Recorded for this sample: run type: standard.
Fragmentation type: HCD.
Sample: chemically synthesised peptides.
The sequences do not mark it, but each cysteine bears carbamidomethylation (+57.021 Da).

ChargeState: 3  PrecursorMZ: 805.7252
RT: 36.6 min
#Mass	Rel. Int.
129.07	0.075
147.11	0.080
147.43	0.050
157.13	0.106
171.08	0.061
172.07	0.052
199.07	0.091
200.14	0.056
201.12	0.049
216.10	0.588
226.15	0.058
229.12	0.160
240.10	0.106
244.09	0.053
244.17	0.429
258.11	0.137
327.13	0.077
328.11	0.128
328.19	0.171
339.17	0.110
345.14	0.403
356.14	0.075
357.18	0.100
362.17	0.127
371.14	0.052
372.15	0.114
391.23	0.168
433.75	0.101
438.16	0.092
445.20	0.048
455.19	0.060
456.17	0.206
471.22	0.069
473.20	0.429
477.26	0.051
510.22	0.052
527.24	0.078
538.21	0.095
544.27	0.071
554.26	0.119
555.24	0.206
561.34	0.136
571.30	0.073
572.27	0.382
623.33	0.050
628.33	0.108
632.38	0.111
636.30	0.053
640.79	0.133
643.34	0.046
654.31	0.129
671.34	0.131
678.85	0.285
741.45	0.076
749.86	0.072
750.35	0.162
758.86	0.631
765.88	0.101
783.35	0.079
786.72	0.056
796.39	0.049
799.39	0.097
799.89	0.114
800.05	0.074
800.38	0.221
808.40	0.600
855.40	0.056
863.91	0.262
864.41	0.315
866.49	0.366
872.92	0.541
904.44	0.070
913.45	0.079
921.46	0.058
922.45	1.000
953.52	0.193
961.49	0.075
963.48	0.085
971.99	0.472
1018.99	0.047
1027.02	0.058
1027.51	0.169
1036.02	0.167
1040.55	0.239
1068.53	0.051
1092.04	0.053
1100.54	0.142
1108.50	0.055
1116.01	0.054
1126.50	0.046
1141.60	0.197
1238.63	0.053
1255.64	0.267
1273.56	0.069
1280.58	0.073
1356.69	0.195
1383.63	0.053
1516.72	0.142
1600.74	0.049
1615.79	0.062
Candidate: TNEQVVEVCTNTSSPHAGLFPK
Certainty: 99%
Elemental formula: C103H163N29O36S; Mass error: +0.1 ppm; Intensity explained: 86%; Residues whose order the peaks leave open: T1-N2, P15-H16, G18-L19
Marked peaks:
ion	m/z
y(1) +K	147.11
y(2) +P	244.17
y(3) +F	391.23
y(5) +GL	561.34
y(6) +A	632.38
y(8) +PH	866.49
y(8)²⁺	433.75
y(9) +S	953.52
y(9)²⁺	477.26
y(10) +S	1040.55
y(11) +T	1141.60
y(11)²⁺	571.30
y(12) +N	1255.64
y(12)²⁺	628.33
y(13) +T	1356.69
y(13)²⁺	678.85
y(14) +C	1516.72
y(14)²⁺	758.86
y(15) +V	1615.79
y(15)²⁺	808.40
y(16)²⁺ +E	872.92
y(17)²⁺ +V	922.45
y(18)²⁺ +V	971.99
y(19)²⁺ +Q	1036.02
y(20)²⁺ +E	1100.54
b(2) +TN	216.10
b(3) +E	345.14
b(4) +Q	473.20
b(5) +V	572.27
b(6) +V	671.34
b(7) +E	800.38
y(2)-H2O	226.15
y(12)-NH3	1238.63
y(14)-H2O²⁺	749.86
y(14)-NH3²⁺	750.35
y(15)-H2O²⁺	799.39
y(15)-NH3²⁺	799.89
y(16)-H2O²⁺	863.91
y(17)-H2O²⁺	913.45
y(18)-NH3²⁺	963.48
y(19)-H2O²⁺	1027.02
y(19)-NH3²⁺	1027.51
b(2)-NH3	199.07
b(3)-H2O	327.13
b(3)-NH3	328.11
b(4)-H2O	455.19
b(4)-NH3	456.17
b(5)-H2O	554.26
b(5)-NH3	555.24
b(6)-NH3	654.31
b(7)-NH3	783.35
a(4)	445.20
a(5)	544.27
a(6)	643.34
p-NH3³⁺	800.05
AG internal	129.07
VE-CO internal	201.12
VE internal	229.12
EQ-H2O internal	240.10
NE internal	244.09
EQ internal	258.11
VVE internal	328.19
EQV-H2O internal	339.17
EQV internal	357.18
NEQ internal	372.15
NEQV internal	471.22
PHAGLF internal	623.33
y(16)-H2O²⁺+i	864.41